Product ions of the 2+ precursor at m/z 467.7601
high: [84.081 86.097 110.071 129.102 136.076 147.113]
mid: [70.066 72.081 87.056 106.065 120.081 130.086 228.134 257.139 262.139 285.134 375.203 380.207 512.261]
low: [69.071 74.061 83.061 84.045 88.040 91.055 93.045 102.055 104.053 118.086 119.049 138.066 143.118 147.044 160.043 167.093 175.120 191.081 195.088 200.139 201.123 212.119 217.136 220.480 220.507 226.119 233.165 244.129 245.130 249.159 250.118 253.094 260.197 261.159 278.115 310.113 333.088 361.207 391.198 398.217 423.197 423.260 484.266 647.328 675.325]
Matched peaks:
147.113 → y1 +K
260.197 → y2 +L
423.260 → y3 +Y
285.134 → b2 +HF
398.217 → b3 +L
512.261 → b4 +N
675.325 → b5 +Y
129.102 → y1-H2O
130.086 → y1-NH3
380.207 → b3-H2O
257.139 → a2
484.266 → a4
647.328 → a5
200.139 → int LN-CO
228.134 → int LN
233.165 → int FL-CO
250.118 → int NY-CO
261.159 → int FL
278.115 → int NY
375.203 → int FLN
391.198 → int LNY
84.081 → K-NH3 immonium
86.097 → L/I immonium
87.056 → N immonium
110.071 → H immonium
120.081 → F immonium
136.076 → Y immonium
Possible identities:
* HFLNYLK (confidence 0.98)
PTMs: none | Share of listed intensity explained: 77% | Bond coverage: 5 of 6 | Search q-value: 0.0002 | Residues the ladder does not order: H1-F2

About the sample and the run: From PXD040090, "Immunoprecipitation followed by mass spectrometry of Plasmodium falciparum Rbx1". Taxon: Plasmodium falciparum 3D7. The sample: genotype: episomal PfRbx1-myc expression; treatment: Myc-Trap immunoprecipitation; extract: anti-Myc immunoprecipitate eluate. The proteins were cleaved with trypsin. Fragmentation was carried out by HCD, with Q Exactive HF as the instrument.